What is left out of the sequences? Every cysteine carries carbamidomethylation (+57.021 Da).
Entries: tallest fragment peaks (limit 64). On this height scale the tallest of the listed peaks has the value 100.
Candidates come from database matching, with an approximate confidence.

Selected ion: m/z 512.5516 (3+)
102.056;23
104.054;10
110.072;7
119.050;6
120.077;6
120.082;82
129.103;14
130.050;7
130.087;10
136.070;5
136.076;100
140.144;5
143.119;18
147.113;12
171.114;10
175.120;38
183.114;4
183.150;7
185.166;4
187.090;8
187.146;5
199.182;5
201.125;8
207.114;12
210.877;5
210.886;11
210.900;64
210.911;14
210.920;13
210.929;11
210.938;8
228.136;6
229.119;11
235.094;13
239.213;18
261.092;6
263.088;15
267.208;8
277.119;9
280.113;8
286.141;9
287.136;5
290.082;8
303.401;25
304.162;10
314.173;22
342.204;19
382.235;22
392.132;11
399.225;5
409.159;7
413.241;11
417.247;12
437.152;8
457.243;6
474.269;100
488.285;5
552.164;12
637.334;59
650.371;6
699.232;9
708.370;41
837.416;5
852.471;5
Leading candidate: MMECFEAYGLER, very strong, 99%
Mods: only the fixed ones; Calculated monoisotopic mass: 1534.6255 Da; Precursor error: +4.9 ppm; Matched intensity: 58%; Source protein: GH23780p (ND-15, Q7K1C0); Protein's organism: Drosophila melanogaster; Neutral mass: 1534.633 Da
Peak assignments: 474.269 y4, 136.076 imm. Y, 120.082 imm. F, 637.334 y5, 708.370 y6, 175.120 y1, 102.056 imm. E, 143.119 int(GL-CO), 263.088 b2, 235.094 a2, 552.164 b4, 417.247 y3, 392.132 b3, 171.114 int(GL), 104.054 imm. M, 304.162 y2, 699.232 b5, 277.119 int(FE), 437.152 int(ECF), 290.082 int(EC), 457.243 y4-NH3, 261.092 int(ME), 837.416 y7, 287.136 y2-NH3

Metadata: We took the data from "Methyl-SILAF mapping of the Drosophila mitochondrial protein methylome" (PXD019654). The sample originates from Drosophila melanogaster. Enzymatic digestion was performed using trypsin. Spectra were acquired by HCD fragmentation.